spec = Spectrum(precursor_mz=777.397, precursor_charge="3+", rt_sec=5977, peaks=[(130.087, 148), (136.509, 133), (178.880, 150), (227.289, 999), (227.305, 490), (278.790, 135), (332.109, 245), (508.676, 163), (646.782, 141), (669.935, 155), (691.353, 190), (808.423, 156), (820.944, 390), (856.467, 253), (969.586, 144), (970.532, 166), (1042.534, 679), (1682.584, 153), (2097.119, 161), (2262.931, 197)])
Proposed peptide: SSSEDIAPFLQLPHFNESIAK (confidence 90%)
Modified residues: none
Molecular formula: C105H160N26O34
Observed mass: 2329.169 Da
Labelled peaks: 130.087 is y1-NH3; 332.109 is internal SED; 808.423 is y7; 820.944 is y14^2; 856.467 is y15^2; 970.532 is y17^2; 1042.534 is y9

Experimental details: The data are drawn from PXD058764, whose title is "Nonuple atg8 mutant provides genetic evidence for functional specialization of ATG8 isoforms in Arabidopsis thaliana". Sample species: Arabidopsis thaliana. Protein cleavage by trypsin. Setup: Orbitrap Exploris 480, HCD.